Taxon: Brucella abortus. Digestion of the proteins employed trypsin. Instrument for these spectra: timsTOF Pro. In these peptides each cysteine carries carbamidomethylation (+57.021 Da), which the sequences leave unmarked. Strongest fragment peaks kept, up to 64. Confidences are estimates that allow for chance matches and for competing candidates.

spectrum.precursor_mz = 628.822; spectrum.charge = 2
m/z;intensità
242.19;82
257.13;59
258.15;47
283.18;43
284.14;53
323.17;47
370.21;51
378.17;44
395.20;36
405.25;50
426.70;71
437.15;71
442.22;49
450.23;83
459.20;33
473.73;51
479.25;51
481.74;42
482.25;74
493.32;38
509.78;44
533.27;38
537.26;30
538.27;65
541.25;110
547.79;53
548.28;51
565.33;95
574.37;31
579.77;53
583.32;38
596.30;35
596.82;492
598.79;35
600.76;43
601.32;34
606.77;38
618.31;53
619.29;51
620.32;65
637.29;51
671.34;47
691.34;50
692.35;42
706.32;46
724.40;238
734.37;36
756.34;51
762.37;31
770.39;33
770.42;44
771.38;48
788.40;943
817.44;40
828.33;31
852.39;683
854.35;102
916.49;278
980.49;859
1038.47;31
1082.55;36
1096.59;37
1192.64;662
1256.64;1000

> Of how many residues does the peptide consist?
The peptide is 11 residues long.

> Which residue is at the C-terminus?
Lysine (K).

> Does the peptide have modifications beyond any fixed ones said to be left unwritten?
Yes; oxidation on M6 and oxidation on M9.

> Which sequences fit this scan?
1. YLKPAM[Oxidation]AAM[Oxidation]TK [very high]

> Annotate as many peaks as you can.
378.17: y7++; 395.20: y3; 405.25: b3; 426.70: y8++; 437.15: int. M[Oxidation]AAM[Oxidation]; 481.74: y9-H2O++; 537.26: y5; 596.82: p-CH4SO++; 620.32: p-NH3++; 691.34: y7-CH4SO; 788.40: y8-CH4SO; 852.39: y8; 916.49: y9-CH4SO; 980.49: y9; 1256.64: p